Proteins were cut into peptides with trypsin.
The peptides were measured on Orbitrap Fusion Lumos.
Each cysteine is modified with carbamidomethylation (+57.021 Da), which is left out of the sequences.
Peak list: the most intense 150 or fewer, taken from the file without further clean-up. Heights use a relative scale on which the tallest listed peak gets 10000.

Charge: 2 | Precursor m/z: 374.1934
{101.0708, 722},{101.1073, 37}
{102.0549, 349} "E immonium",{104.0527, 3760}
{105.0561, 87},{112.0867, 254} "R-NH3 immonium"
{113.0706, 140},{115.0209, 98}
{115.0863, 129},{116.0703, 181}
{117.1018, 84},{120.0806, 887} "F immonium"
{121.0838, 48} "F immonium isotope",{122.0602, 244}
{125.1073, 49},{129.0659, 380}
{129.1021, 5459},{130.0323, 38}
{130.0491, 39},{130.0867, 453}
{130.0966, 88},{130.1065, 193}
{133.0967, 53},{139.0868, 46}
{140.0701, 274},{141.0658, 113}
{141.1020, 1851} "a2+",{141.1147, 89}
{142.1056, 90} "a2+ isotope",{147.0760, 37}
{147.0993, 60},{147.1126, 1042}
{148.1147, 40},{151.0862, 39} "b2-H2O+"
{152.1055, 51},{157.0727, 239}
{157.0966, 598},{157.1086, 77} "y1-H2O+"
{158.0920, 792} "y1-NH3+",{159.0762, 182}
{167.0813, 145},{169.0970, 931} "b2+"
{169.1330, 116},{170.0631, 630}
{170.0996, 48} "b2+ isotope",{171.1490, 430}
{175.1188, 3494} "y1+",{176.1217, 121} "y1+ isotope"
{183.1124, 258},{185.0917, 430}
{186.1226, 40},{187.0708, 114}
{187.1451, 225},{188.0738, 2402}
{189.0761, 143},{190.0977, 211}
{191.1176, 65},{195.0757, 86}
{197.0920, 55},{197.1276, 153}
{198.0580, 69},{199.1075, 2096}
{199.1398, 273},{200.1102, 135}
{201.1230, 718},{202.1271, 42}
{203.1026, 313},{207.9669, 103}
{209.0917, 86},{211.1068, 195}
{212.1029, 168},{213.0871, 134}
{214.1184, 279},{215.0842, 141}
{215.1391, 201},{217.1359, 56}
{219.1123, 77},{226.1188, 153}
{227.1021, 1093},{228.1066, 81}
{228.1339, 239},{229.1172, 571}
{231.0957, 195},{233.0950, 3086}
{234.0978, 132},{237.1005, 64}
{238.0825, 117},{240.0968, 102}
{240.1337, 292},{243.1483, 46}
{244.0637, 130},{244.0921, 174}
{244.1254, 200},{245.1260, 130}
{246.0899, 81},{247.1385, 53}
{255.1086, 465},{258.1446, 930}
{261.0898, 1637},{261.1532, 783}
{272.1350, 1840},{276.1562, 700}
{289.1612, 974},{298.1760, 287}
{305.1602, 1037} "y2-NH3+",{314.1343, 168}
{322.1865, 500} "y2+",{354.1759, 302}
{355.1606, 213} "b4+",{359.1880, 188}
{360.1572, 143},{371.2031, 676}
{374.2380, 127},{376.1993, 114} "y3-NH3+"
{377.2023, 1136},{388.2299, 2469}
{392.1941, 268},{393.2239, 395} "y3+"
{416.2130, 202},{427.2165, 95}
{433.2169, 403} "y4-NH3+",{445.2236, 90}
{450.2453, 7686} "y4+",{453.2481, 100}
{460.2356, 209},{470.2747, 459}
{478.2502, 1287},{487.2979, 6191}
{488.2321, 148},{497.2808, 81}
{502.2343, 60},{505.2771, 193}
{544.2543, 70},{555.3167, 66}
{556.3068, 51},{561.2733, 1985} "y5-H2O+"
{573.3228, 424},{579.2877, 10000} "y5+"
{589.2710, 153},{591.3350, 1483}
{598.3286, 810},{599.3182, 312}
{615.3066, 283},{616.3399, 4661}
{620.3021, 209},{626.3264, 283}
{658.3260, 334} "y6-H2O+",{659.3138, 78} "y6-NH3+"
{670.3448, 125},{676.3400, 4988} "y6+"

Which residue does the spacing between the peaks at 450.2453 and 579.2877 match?
The gap amounts to 129.0424; the matching residue is glutamate (E) at residue mass 129.0426.

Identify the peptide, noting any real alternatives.
APEGAFR (prob. 99%)

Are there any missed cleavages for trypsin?
None.

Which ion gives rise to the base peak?
m/z 579.2877 = y5+; the last 5 residues (EGAFR), charge 1+.

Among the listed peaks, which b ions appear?
b2 and b4.